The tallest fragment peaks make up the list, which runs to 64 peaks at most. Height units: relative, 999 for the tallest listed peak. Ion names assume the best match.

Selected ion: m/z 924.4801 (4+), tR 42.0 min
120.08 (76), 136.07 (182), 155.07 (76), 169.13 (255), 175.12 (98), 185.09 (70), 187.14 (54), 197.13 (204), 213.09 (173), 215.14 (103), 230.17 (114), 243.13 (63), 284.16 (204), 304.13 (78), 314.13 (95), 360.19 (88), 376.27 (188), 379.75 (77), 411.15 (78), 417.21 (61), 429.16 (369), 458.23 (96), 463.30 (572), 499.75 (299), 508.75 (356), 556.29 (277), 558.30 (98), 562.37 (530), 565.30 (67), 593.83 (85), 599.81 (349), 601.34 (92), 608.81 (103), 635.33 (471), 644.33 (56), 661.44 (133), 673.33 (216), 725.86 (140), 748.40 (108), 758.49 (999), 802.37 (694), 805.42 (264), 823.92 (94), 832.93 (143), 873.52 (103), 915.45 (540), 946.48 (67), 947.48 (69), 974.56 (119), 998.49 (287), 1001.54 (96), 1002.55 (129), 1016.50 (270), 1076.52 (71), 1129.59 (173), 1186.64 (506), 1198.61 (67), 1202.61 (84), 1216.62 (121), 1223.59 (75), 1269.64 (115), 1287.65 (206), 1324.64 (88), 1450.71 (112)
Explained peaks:
376.27 y1+
463.30 y2+
562.37 y3+
661.44 y4+
758.49 y5+
379.75 y5++
873.52 y6+
974.56 y7+
1186.64 y9+
593.83 y9++
558.30 b4+
673.33 b5+
802.37 b6+
915.45 b7+
1016.50 b8+
1129.59 b9+
1216.62 b10+
1287.65 b11+
1450.71 b12+
998.49 b8-H2O+
1198.61 b10-H2O+
1269.64 b11-H2O+
169.13 internal-PV-CO
185.09 internal-PD-CO
187.14 internal-IT-CO
197.13 internal-PV
213.09 internal-PD
215.14 internal-IT
243.13 internal-EI
304.13 internal-TMA
314.13 internal-PDT
417.21 internal-ITMA
429.16 internal-PDTD
136.07 imm. Y
230.17 tag ion
Assignment: [TMT6plex]-GGVDDEITLSAYITMALLESSLPDTDPVVSK[TMT6plex]
Estimated probability: 0.99
Modifications: a TMT 6/10/11-plex tag on the N-terminus and a TMT 6/10/11-plex tag on K31
Theoretical neutral mass: 3693.9316 Da
Bonds covered: 17 of 30
Precursor neutral mass: 3693.891 Da
Residues whose order the peaks leave open: G1-D4, I13-L22, P23-D24

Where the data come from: Digested with trypsin. The technique used to fragment the peptides was HCD.